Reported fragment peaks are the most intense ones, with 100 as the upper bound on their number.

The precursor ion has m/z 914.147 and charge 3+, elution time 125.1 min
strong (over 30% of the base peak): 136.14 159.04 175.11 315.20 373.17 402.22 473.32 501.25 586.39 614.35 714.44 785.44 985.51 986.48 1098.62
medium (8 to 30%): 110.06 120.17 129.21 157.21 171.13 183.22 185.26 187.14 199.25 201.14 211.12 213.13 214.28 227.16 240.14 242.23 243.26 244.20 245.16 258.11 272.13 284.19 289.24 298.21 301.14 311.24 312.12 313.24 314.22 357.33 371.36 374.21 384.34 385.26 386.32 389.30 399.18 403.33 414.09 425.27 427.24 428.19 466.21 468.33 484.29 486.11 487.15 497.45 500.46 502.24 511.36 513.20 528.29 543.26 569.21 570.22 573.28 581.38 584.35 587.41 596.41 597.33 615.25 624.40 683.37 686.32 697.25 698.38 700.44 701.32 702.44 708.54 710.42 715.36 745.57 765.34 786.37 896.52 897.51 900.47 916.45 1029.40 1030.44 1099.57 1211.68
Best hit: DAWQLSSQNSEIGLLLAEAQIALNR
Est. probability: 0.99
Modifications: none
Chemical formula: C119H194N34O40
Share of listed intensity explained: 49%
Bonds covered: 15 of 24
Order taken from the database: D1-W3, S7-Q8, N9-L14, A17-E18
Peak labels: 175.11 (y1) | 289.24 (y2) | 402.22 (y3) | 473.32 (y4) | 586.39 (y5) | 714.44 (y6) | 785.44 (y7) | 985.51 (y9) | 1098.62 (y10) | 1211.68 (y11) | 373.17 (b3) | 501.25 (b4) | 614.35 (b5) | 701.32 (b6) | 916.45 (b8) | 765.34 (b14++) | 272.13 (y2-NH3) | 385.26 (y3-NH3) | 896.52 (y8-H2O) | 597.33 (b5-NH3) | 683.37 (b6-H2O) | 159.04 (immonium W) | 374.21 (b3 M+1) | 403.33 (y3 M+1) | 502.24 (b4 M+1) | 587.41 (y5 M+1) | 615.25 (b5 M+1) | 715.36 (y6 M+1) | 786.37 (y7 M+1) | 986.48 (y9 M+1) | 1099.57 (y10 M+1)

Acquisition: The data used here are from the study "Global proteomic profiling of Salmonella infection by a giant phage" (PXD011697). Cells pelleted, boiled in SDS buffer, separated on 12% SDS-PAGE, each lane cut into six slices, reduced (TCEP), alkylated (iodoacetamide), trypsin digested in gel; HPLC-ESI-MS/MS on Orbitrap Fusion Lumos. Sample conditions: organism: Salmonella enterica serovar Typhimurium; material: cells; medium: M9CA medium with glucose. Proteolysis was carried out with trypsin. These spectra were measured on Orbitrap Fusion Lumos. The fragment scans are low resolution (about ±0.5 m/z).